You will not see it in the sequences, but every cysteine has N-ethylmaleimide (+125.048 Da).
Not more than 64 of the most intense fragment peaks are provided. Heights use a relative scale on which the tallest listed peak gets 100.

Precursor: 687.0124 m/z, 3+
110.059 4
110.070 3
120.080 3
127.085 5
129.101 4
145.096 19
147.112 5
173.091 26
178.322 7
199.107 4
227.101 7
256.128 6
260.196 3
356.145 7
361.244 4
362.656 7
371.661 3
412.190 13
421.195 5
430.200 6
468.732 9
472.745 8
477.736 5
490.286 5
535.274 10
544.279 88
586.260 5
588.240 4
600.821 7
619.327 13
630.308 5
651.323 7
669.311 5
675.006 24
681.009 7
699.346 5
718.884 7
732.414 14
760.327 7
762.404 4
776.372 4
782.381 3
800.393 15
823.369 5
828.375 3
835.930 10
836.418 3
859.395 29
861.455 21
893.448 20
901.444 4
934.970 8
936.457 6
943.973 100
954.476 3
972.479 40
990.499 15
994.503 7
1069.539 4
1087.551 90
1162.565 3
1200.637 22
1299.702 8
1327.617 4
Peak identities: 943.97 is y16^2, 1087.55 is y9, 544.28 is y9^2, 972.48 is b9, 859.40 is b8, 173.09 is b2, 1200.64 is y10, 861.46 is y7, 893.45 is y15^2, 145.10 is a2, 990.50 is y8, 732.41 is y6, 619.33 is y5, 535.27 is b10^2, 835.93 is y14^2, 1299.70 is y11, 934.97 is y16-H2O^2, 227.10 is int(PE), 600.82 is y10^2, 760.33 is b7, 681.01 is prec-H2O^3, 356.15 is int(PEE), 718.88 is y12^2, 994.50 is y17^2, 256.13 is b3-H2O, 430.20 is b8^2, 477.74 is b9-H2O^2, 421.20 is b8-H2O^2, 490.29 is y4, 147.11 is y1, 1069.54 is b10, 129.10 is y1-H2O, 199.11 is int(PE-CO), 361.24 is y3, 1327.62 is b12, 776.37 is b14-H2O^2, 762.40 is y13^2, 120.08 is Imm-F, 260.20 is y2, 954.48 is b9-H2O, 371.66 is b7-H2O^2, 110.07 is Imm-H
Rank 1: ATTDFSHVLPEELEETLK
Posterior probability: 0.99
Molecular formula: C91H143N21O33
Backbone bonds with an ion: 17 of 17
Neutral mass: 2058.015 Da
Cleavage: one end was not made by the enzyme
Order not shown by the fragments: none

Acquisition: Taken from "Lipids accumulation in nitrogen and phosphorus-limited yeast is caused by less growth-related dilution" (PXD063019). Species in the dataset: Yarrowia lipolytica and Rhodotorula toruloides. Experimental condition: strain: IFO0880; material: cells; method: label-free data-dependent acquisition, Orbitrap Fusion Lumos. Enzyme used for proteolysis: trypsin. Fragment ions were generated by HCD.